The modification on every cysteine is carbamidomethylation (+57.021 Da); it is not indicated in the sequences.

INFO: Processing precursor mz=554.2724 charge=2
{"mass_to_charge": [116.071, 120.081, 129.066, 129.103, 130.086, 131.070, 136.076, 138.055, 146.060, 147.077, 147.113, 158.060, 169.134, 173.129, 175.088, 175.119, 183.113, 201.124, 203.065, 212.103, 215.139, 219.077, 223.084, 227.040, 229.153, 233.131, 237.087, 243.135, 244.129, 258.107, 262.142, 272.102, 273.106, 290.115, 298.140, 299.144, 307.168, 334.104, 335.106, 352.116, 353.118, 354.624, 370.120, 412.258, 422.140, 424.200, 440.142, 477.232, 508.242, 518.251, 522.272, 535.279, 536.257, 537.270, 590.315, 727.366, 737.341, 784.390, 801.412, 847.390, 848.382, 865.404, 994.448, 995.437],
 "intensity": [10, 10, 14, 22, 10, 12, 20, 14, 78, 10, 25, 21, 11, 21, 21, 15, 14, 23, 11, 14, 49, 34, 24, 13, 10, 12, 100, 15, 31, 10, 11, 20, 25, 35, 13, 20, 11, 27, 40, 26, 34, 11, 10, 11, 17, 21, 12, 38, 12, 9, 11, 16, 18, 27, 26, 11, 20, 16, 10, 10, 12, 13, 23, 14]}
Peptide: IEQM(ox)LSQDK
Confidence in the match: 99%
PTMs: oxidation on M4
Precursor error: +2.2 ppm
Intensity explained: 27%
Cleavages seen: 7 of 8
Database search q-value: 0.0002
Protein: Glutamine--fructose-6-phosphate aminotransferase [isomerizing] (glmS, Q8XEG2)
Protein positions: 445-453
Protein's organism: Escherichia coli
Measured neutral mass: 1106.530 Da
Order not shown by the fragments: S6-Q7
Peak labels:
y_1	147.113
y_2	262.142
y_4	477.232
y_5	590.315
y_6	737.341
y_7	865.404
y_8	994.448
b_2	243.135
y_1-H2O	129.103
y_1-NH3	130.086
y_2-H2O	244.129
y_7-CH4SO	801.412
y_7-H2O	847.390
y_7-NH3	848.382
y_7-H2O²⁺	424.200
a_2	215.139
parent-CH4SO²⁺	522.272

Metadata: Sample from Escherichia coli. Proteins were subjected to digestion with trypsin. Setup: Orbitrap Exploris 240, HCD.